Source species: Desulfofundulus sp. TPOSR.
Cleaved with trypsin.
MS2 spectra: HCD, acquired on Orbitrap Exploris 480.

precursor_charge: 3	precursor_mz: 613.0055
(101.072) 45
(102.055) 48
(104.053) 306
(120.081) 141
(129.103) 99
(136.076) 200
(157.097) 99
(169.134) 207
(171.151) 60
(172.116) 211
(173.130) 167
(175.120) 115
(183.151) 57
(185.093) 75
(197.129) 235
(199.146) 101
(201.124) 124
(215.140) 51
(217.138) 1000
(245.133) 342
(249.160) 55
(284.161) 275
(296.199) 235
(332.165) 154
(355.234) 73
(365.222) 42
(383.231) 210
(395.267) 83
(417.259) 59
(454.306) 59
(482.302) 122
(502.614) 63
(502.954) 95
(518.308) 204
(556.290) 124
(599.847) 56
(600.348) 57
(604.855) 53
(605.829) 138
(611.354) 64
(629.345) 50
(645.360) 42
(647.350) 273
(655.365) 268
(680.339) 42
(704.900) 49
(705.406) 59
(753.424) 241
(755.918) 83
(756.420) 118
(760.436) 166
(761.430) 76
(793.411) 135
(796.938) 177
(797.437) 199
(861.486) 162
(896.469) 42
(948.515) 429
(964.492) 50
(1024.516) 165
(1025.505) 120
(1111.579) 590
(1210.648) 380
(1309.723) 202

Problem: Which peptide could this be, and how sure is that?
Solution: MLSPVVVYSTLETGGKR, 99%

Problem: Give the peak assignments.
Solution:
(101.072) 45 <?>
(102.055) 48 <immonium E>
(104.053) 306 <immonium M>
(120.081) 141 <?>
(129.103) 99 <?>
(136.076) 200 <immonium Y>
(157.097) 99 <int(SP-CO)>
(169.134) 207 <int(PV-CO)>
(171.151) 60 <int(VV-CO)>
(172.116) 211 <?>
(173.130) 167 <int(LS-CO)>
(175.120) 115 <y1>
(183.151) 57 <?>
(185.093) 75 <int(SP)>
(197.129) 235 <int(PV)>
(199.146) 101 <int(VV)>
(201.124) 124 <int(LS)>
(215.140) 51 <int(TL)>
(217.138) 1000 <a2>
(245.133) 342 <b2>
(249.160) 55 <?>
(284.161) 275 <int(SPV)>
(296.199) 235 <int(PVV)>
(332.165) 154 <b3>
(355.234) 73 <?>
(365.222) 42 <?>
(383.231) 210 <int(SPVV)>
(395.267) 83 <int(PVVV)>
(417.259) 59 <y4>
(454.306) 59 <?>
(482.302) 122 <?>
(502.614) 63 <?>
(502.954) 95 <?>
(518.308) 204 <y5>
(556.290) 124 <y10^2>
(599.847) 56 <?>
(600.348) 57 <?>
(604.855) 53 <?>
(605.829) 138 <y11^2>
(611.354) 64 <?>
(629.345) 50 <y6-H2O>
(645.360) 42 <int(PVVVYS)>
(647.350) 273 <y6>
(655.365) 268 <y12^2>
(680.339) 42 <?>
(704.900) 49 <y13^2>
(705.406) 59 <y13^2 M+1>
(753.424) 241 <y14^2>
(755.918) 83 <?>
(756.420) 118 <?>
(760.436) 166 <y7>
(761.430) 76 <?>
(793.411) 135 <?>
(796.938) 177 <y15^2>
(797.437) 199 <y15^2 M+1>
(861.486) 162 <y8>
(896.469) 42 <?>
(948.515) 429 <y9>
(964.492) 50 <?>
(1024.516) 165 <?>
(1025.505) 120 <?>
(1111.579) 590 <y10>
(1210.648) 380 <y11>
(1309.723) 202 <y12>

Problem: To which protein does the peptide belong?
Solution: CRISPR-associated protein, Cas6 family (SAMN02745219_01706, A0A1M6GEK9, Desulfofundulus thermosubterraneus), residues 150 to 166.

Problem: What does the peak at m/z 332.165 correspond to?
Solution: Peak at m/z 332.165, assigned b3: the first 3 residues (MLS), charge 1+.

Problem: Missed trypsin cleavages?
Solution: 1, located after K16.